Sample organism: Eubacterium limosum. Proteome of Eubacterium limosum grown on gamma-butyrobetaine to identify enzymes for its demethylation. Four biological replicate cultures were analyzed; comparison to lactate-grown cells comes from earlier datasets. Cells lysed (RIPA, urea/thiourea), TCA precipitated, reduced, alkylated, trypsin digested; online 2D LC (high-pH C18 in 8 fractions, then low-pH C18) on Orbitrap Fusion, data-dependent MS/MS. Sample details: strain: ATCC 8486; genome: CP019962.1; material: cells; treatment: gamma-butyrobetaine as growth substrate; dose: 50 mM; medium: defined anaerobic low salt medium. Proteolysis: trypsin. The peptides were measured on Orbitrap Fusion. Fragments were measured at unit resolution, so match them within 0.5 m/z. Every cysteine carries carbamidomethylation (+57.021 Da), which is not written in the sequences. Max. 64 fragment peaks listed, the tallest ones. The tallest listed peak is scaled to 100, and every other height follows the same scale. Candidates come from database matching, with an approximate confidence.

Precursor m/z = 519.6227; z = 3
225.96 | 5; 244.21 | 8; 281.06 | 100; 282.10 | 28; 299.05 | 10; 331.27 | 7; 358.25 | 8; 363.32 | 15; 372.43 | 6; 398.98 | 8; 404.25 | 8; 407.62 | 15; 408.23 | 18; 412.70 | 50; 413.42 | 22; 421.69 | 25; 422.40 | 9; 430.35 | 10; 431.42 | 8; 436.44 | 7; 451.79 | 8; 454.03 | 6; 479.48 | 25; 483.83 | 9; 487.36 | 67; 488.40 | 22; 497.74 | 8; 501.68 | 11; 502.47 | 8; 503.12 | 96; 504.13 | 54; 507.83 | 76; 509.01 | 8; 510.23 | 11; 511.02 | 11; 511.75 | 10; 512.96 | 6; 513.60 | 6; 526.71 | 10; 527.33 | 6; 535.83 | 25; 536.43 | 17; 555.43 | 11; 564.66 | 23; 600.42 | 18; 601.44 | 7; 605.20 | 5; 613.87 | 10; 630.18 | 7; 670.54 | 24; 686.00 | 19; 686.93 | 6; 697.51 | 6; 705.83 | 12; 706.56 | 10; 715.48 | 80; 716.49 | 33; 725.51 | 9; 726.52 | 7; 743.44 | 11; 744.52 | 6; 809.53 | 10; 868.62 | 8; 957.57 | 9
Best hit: DKPLDSSVDLGVIAK - 99%
Modifications: none | Mass error: +0.3 ppm | Bond coverage: 8 of 14 | Protein match: ATP-dependent zinc metalloprotease FtsH (ftsH, A0AAC9QTL7) | Residues: 349-363 | Observed mass: 1555.846 Da
Fragment matches: 331.27 is y3, 430.35 is y4, 487.36 is y5, 600.42 is y6, 715.48 is y7, 358.25 is y7(2+), 408.23 is y8(2+), 743.44 is b7, 372.43 is b7(2+), 421.69 is b8(2+), 957.57 is b9, 479.48 is b9(2+), 535.83 is b10(2+), 564.66 is b11(2+), 613.87 is b12(2+), 670.54 is b13(2+), 705.83 is b14(2+), 363.32 is b7-18(2+), 412.70 is b8-18(2+), 555.43 is b11-18(2+), 488.40 is y5 isotope, 601.44 is y6 isotope, 716.49 is y7 isotope, 744.52 is b7 isotope